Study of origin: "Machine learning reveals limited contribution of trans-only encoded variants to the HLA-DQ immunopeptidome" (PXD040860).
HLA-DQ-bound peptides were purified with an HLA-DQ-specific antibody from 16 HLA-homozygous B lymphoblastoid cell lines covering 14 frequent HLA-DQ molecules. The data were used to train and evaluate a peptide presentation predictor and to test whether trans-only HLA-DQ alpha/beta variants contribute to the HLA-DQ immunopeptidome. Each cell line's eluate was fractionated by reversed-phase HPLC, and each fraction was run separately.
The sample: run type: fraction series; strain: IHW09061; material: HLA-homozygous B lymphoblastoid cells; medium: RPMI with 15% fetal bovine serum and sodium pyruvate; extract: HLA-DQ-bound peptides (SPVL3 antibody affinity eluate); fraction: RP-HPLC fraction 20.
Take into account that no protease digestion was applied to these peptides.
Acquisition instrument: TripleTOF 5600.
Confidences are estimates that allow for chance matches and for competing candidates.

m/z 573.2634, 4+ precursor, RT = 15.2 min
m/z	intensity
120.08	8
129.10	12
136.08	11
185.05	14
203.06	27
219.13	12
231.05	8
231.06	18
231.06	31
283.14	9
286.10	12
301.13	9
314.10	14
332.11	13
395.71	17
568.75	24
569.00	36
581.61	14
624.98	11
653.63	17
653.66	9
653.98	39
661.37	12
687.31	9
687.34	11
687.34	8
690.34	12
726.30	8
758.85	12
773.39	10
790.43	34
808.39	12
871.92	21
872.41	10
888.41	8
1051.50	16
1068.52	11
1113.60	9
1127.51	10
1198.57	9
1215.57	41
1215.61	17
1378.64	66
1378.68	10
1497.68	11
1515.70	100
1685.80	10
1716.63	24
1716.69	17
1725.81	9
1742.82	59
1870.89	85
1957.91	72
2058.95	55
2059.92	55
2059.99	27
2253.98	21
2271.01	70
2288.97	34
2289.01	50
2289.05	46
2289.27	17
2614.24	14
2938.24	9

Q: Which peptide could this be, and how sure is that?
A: DDTSEGAVHYFYDESGVRRS - 99%

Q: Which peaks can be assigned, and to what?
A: y12 1515.70, y11 1378.64, y15 1742.82, y18 2059.92, y10 1215.57, precursor-NH3(4+) 569.00, y7 790.43, b2 231.06, a2 203.06, precursor-H2O(4+) 568.75, y15(2+) 871.92, y17(3+) 653.63, b15 1716.69, y7(2+) 395.71, y9-NH3 1051.50, y15(3+) 581.61, b3-H2O 314.10, b3 332.11, y6 661.37, y9 1068.52, immonium Y 136.08, y12-H2O 1497.68, y14 1685.80, y7-NH3 773.39, y15(2+) M+1 872.41, y15-NH3 1725.81, y18(3+) 687.31, int HY 301.13, y10-NH3 1198.57, immonium F 120.08, y8-NH3 888.41

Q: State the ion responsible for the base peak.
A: The ion y12 gives the peak at m/z 1515.70; it corresponds to the last 12 residues (HYFYDESGVRRS), charge 1+.

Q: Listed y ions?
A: y6, y7, y9, y10, y11, y12, y14, y15, y17 and y18.

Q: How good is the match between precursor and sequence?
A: Calc. m/z 573.2556, error +13.6 ppm.

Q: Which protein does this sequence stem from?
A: Pecanex-like protein 3 (PCNX3, Q9H6A9), residues 655 to 674.